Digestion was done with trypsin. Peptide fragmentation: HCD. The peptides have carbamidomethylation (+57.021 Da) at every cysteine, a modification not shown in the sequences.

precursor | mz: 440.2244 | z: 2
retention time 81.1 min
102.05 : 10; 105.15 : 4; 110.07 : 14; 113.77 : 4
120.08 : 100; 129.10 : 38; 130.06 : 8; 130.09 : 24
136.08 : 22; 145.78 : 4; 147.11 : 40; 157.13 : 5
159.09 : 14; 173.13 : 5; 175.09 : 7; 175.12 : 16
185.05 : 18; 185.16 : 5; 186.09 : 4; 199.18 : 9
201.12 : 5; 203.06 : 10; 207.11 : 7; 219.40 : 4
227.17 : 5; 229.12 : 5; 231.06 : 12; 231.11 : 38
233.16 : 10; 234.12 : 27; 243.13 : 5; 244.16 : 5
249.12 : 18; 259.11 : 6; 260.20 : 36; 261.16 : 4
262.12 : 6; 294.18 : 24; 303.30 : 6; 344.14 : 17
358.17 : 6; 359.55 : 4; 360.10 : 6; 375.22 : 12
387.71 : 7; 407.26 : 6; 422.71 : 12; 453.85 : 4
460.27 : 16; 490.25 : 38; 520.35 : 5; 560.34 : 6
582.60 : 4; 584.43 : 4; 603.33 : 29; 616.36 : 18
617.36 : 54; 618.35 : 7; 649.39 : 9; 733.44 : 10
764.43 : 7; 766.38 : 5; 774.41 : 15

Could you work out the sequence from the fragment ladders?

Precursor: m/z 440.2244; charge: 2+; neutral mass: 878.434 Da.

With water plus a proton (19.018) as the starting point, the y ladder from the C-terminus reads:
y1 147.11: +128.09 = K
y2 294.18: +147.07 = F
y3 407.26: +113.08 = L/I
y4 520.35: +113.09 = L/I
y5 649.39: +129.04 = E
Step from the last y ion to MH+: 230.05 = tentatively D + D

In the b series, reading runs from the N-terminus and begins at a proton (1.007):
b2 231.06: +230.05 = tentatively D + D
b3 360.10: +129.04 = E

That gives <gap 230.05>ELLFK; these steps do not settle the rest. L is written for L/I.

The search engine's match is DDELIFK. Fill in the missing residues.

230.05: DD, 230.054 by calculation
Peptide mass: 878.439 Da (calculated).

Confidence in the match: 99%
Interpreted peaks: immonium E 102.05 | immonium F 120.08 | y1-H2O+ 129.10 | y1-NH3+ 130.09 | y1+ 147.11 | a2+ 203.06 | b2+ 231.06 | y2+ 294.18 | b3+ 360.10 | y3+ 407.26 | y4+ 520.35 | y5+ 649.39